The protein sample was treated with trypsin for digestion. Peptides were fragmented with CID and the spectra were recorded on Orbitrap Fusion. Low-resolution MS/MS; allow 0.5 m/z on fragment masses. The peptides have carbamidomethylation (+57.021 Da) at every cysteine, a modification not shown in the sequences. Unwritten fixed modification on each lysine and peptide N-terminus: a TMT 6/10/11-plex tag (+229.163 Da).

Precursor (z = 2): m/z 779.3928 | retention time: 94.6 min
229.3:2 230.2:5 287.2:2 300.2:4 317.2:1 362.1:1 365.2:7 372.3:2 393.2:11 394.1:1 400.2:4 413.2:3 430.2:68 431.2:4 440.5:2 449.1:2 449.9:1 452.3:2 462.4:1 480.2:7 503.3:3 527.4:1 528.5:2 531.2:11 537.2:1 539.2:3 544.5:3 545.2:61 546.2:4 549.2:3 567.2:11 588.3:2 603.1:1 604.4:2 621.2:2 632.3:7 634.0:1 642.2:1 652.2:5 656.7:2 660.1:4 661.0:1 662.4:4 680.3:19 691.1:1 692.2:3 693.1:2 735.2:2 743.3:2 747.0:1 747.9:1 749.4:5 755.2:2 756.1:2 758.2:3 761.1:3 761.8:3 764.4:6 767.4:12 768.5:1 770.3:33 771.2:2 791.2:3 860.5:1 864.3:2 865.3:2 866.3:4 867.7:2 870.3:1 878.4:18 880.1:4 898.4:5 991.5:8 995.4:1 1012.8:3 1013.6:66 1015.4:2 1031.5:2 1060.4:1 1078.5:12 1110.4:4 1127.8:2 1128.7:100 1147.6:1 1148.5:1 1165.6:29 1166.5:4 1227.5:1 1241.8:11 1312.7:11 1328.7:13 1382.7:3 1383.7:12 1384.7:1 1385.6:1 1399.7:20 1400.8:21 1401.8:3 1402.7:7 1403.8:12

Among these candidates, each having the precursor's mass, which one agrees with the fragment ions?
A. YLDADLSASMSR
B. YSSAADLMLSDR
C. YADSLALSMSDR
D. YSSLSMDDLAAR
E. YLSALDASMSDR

Candidate D.

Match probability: 0.99
Peak annotations: y4 430.2, y5 545.2, y7 791.2, y8 878.4, y9 991.5, y10 1078.5, y11 1165.6, b1 393.2, b2 480.2, b3 567.2, b4 680.3, b5 767.4, b6 898.4, b7 1013.6, b8 1128.7, b9 1241.8, b10 1312.7, b11 1383.7, y2-NH3 229.3, y3-NH3 300.2, y4-NH3 413.2, b3-H2O 549.2, b4-H2O 662.4, b5-H2O 749.4, b8-H2O 1110.4, a1 365.2, a2 452.3, a3 539.2, precursor-H2O 2+ 770.3, b1 iso1 394.1, y4 iso1 431.2, y5 iso1 546.2, b5 iso1 768.5, y11 iso1 1166.5, b11 iso1 1384.7